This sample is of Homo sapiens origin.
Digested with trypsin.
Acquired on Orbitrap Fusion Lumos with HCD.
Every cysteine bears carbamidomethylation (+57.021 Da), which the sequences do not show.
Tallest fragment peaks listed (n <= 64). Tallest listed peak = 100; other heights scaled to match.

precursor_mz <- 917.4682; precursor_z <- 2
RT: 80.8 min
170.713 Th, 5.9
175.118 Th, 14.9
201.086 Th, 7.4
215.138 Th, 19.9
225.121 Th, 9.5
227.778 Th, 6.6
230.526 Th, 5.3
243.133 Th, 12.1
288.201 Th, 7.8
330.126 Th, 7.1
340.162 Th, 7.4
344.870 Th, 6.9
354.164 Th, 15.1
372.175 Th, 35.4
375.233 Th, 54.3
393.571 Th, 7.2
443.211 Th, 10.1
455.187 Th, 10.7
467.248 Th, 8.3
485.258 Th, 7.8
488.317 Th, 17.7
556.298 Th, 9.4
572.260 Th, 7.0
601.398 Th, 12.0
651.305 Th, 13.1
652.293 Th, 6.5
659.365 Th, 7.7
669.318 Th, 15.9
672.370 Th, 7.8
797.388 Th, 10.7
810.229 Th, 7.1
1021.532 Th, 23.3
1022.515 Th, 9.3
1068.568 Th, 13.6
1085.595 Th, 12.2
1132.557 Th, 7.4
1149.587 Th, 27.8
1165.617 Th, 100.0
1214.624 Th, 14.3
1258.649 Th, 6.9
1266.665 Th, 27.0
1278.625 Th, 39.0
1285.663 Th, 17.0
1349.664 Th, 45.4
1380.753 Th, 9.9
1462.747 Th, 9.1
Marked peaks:
375.233  y3
1349.664  y12
1278.625  y11
372.175  b3
1149.587  y10
1021.532  y9
215.138  a2
488.317  y4
1285.663  y12-CH4SO
354.164  b3-H2O
175.118  y1
1214.624  y11-CH4SO
1085.595  y10-CH4SO
243.133  b2
601.398  y5
443.211  int(EIAE)
225.121  b2-H2O
556.298  b5
1462.747  y13
467.248  b4-H2O
485.258  b4
288.201  y2
1132.557  y10-NH3
201.086  int(AE)
Best hit: EIEIAEQDM[+15.9949]SALISLR - 0.99
PTMs: oxidation on M9
Elemental formula: C77H132N20O29S
Calculated monoisotopic mass: 1832.9190 Da
Explained intensity: 59%
Bond coverage: 11 of 15
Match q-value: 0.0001
Precursor neutral mass: 1832.922 Da
Residues whose order the peaks leave open: E1-I2, D8-A11